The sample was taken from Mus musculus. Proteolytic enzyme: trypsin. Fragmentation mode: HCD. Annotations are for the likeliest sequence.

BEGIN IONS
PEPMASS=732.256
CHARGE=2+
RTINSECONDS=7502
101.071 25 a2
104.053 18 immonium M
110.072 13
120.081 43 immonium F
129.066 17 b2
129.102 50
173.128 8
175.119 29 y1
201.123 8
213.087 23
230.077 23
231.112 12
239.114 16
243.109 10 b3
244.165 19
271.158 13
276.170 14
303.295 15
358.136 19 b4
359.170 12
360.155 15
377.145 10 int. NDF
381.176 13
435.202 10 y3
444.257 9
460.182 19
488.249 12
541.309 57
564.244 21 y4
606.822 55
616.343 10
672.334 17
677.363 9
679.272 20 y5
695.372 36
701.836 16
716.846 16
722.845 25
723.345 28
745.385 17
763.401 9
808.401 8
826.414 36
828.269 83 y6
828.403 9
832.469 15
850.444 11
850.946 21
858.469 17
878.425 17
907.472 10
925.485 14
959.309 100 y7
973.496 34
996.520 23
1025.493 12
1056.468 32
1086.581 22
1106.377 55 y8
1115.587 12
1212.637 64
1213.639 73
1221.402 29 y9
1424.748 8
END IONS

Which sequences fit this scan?
GANDFMC[Methylthio]DEMER
Assignment confidence: confident, 99%

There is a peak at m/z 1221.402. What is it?
m/z 1221.402: y9, the last 9 residues (DFMCDEMER), charge 1+.

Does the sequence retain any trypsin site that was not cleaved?
No missed sites.

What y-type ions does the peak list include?
y1, y3, y4, y5, y6, y7, y8 and y9.